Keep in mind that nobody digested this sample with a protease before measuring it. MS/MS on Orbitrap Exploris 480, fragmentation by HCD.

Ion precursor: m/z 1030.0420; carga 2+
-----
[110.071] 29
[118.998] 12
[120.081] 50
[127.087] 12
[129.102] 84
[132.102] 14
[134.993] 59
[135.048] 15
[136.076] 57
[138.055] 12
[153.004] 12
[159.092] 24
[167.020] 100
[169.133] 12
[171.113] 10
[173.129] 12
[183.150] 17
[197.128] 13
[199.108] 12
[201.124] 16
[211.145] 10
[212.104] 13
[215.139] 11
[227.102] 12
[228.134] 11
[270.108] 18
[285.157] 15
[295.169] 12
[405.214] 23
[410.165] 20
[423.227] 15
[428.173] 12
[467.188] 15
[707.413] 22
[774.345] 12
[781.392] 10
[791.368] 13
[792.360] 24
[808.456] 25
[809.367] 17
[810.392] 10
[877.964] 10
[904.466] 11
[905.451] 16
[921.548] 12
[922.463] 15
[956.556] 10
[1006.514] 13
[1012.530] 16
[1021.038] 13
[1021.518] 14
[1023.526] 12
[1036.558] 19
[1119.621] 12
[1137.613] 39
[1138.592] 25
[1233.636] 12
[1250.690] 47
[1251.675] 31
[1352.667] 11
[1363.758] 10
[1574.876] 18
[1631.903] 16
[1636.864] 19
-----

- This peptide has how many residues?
  Number of residues: 20.

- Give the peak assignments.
  136.076 [Imm-Y] | 1250.690 [y11] | 1137.613 [y10] | 808.456 [y7] | 792.360 [b9-17] | 405.214 [y3-18] | 707.413 [y6] | 410.165 [b5-18] | 1036.558 [y9] | 1636.864 [b17] | 270.108 [b3] | 1574.876 [y14] | 809.367 [b9] | 1631.903 [y15] | 905.451 [b10-17] | 285.157 [int. GVQ] | 467.188 [b6-18] | 922.463 [b10] | 423.227 [y3] | 1021.518 [precursor-17^2] | 132.102 [y1] | 791.368 [b9-18] | 197.128 [int. LT-18] | 1021.038 [precursor-18^2] | 212.104 [int. PN] | 428.173 [b5] | 295.169 [y2] | 1023.526 [b11] | 1119.621 [y10-18] | 921.548 [y8] | 127.087 [a2] | 904.466 [b10-18] | 215.139 [int. LT] | 228.134 [int. NI] | 1352.667 [b14] | 1363.758 [y12]

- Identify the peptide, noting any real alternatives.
  GPDGTGPNILTDITKGVQYL [99%]

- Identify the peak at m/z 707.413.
  The annotation at m/z 707.413 is y6, which stands for the last 6 residues (KGVQYL), charge 1+.